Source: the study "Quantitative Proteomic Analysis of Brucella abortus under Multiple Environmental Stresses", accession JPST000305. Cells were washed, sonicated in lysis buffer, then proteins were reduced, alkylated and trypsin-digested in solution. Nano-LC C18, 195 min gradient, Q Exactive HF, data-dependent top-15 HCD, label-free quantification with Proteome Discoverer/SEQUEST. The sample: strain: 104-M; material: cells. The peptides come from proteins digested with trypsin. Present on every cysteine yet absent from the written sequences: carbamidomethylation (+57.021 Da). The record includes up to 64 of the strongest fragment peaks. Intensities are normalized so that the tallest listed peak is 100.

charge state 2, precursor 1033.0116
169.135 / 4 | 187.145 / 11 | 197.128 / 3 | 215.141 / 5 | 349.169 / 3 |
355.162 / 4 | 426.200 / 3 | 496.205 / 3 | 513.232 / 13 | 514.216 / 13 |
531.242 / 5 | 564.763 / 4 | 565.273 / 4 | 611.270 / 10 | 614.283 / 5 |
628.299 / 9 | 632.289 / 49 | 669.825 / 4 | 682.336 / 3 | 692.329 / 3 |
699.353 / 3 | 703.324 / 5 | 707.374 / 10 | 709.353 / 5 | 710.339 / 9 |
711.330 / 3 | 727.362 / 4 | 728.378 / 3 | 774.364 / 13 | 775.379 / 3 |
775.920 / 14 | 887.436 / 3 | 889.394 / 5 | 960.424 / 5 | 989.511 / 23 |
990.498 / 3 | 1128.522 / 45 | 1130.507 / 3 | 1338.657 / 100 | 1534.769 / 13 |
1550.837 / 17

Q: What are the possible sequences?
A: TLSDNPVPLPAADAAPADSDK
Assignment confidence: 99%

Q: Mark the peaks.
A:
* 187.15 = a2+
* 197.13 = b2-H2O+
* 215.14 = b2+
* 349.17 = y3+
* 355.16 = internal PAAD
* 426.20 = internal DNPV
* 513.23 = b5-H2O+
* 514.22 = b5-NH3+
* 531.24 = b5+
* 564.76 = y12++
* 611.27 = b6-NH3+
* 614.28 = y6-H2O+
* 628.30 = b6+
* 632.29 = y6+
* 669.83 = y14++
* 703.32 = y7+
* 709.35 = b7-H2O+
* 710.34 = b7-NH3+
* 727.36 = b7+
* 774.36 = y8+
* 889.39 = y9+
* 960.42 = y10+
* 1128.52 = y12+
* 1338.66 = y14+
* 1534.77 = y16+